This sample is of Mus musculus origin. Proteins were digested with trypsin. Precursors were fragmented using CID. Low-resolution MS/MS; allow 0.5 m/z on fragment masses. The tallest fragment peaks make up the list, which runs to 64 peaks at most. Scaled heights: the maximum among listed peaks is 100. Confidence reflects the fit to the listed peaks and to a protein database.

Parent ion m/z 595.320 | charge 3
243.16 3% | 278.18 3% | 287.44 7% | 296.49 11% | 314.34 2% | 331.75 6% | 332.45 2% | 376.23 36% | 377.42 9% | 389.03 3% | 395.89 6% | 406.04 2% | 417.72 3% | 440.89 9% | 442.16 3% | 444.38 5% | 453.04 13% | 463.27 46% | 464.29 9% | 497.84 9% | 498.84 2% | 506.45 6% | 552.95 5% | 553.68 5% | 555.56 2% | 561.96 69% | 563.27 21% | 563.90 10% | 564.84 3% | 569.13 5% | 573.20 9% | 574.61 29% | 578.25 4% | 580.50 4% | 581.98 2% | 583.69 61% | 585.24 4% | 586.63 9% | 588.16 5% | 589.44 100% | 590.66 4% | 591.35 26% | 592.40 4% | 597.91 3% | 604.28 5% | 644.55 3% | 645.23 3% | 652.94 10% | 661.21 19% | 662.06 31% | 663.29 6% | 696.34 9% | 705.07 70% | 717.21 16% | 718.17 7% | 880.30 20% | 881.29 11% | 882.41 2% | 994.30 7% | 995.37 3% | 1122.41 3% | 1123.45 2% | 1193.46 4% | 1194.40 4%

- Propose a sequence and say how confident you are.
  - (+229.16)-C(+57.02)VDLYNQAQSK(+229.16), near certain

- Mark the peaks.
    376.23 y1 +K(+229.16)
  463.27 y2 +S
  591.35 y3 +Q
  296.49 y3(2+)
  662.06 y4 +A
  331.75 y4(2+)
  395.89 y5(2+) +Q
  453.04 y6(2+) +N
  604.28 b3 +(+229.16)-C(+57.02)VD
  717.21 b4 +L
  880.30 b5 +Y
  440.89 b5(2+)
  994.30 b6 +N
  497.84 b6(2+)
  1122.41 b7 +Q
  561.96 b7(2+)
  1193.46 b8 +A
  661.21 b9(2+) +Q
  705.07 b10(2+) +S
  573.20 y3-H2O
  589.44 precursor-H2O(3+)
  377.42 y1 13C
  464.29 y2 13C
  592.40 y3 13C
  718.17 b4 13C
  881.29 b5 13C
  995.37 b6 13C
  1123.45 b7 13C

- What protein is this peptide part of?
  Growth arrest-specific protein 7 (Gas7, Q60780), residues 331 to 341.

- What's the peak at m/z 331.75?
  At m/z 331.75 the ion is y4(2+), which denotes the last 4 residues (AQSK), charge 2+.

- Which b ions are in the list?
  b3, b4, b5, b6, b7, b8, b9 and b10.